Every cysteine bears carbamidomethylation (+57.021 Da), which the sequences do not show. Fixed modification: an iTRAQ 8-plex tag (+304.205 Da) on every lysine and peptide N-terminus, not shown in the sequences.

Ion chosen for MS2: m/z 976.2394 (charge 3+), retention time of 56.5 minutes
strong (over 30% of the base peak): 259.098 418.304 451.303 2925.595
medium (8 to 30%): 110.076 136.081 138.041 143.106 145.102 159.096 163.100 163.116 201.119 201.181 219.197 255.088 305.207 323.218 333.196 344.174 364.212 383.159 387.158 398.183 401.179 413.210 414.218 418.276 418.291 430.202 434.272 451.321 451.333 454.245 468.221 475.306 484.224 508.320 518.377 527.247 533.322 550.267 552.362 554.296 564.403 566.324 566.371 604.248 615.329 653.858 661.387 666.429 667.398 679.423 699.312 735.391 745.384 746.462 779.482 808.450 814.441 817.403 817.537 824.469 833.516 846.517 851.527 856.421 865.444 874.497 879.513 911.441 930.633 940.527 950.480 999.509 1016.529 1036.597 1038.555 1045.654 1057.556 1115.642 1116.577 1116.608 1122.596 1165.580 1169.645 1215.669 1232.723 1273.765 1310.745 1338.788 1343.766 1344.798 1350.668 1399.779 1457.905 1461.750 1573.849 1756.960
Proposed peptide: EFINFTLHYIADLDIPIKR - 90%
Modified residues: only the fixed ones
Elemental formula: C124[13C]14H216N32[15N]2O35
Precursor error: +13.2 ppm
Intensity explained: 10%
Observed mass: 2925.696 Da
What each peak is: y5 = 930.63; b7 = 1169.65; b6-H2O = 1038.56; b4 = 808.45; b8²⁺ = 653.86; y6 = 1045.65; y10 = 1457.91; y12²⁺ = 879.51; y9 = 1344.80; y8 = 1273.77; b9²⁺ = 735.39

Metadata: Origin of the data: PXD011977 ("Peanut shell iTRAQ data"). The material is from Arachis hypogaea. Sample conditions: run type: fraction series; material: shell; extract: high-pH reversed-phase peptide fraction; itraq channels: mixed treatment conditions. The peptides result from digestion with trypsin. Instrument for these spectra: TripleTOF 5600.